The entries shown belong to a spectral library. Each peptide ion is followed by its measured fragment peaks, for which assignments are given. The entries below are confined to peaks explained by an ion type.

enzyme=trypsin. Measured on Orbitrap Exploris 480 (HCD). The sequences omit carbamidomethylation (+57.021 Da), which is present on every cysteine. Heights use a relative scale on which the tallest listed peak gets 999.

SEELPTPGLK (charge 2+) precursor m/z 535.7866
102.055:109 immonium E | 129.102:238 y1-H2O | 147.113:115 y1 | 189.087:539 a2 | 217.082:843 b2 | 346.125:650 b3
414.271:517 y4 | 594.362:136 y6-H2O | 612.372:999 y6 | 725.455:286 y7 | 854.499:379 y8
Assignment confidence: very likely

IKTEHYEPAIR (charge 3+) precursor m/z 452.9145
110.071:180 immonium H | 112.087:265 immonium R-NH3 | 136.076:633 immonium Y | 157.108:254 y1-H2O | 158.093:135 y1-NH3 | 175.119:999 y1
443.232:307 y7²⁺ | 456.292:482 y4 | 558.280:405 y9²⁺ | 585.340:150 y5 | 622.327:499 y10²⁺ | 748.404:225 y6
Assignment confidence: near certain

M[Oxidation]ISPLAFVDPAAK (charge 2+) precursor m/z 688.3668
120.081:237 immonium F | 129.102:224 y1-H2O | 141.102:147 internal-PA-CO | 147.113:222 y1 | 169.097:235 internal-PA | 197.128:303 b2-CH4SO
218.150:120 y2 | 233.132:999 a2 | 261.127:825 b2 | 284.161:162 b3-CH4SO | 348.159:636 b3 | 386.240:680 y4
501.270:213 y5 | 558.313:228 y11²⁺ | 600.336:114 y6 | 747.405:306 y7 | 818.440:338 y8 | 931.523:124 y9
1028.578:960 y10 | 1115.612:684 y11
Assignment confidence: near certain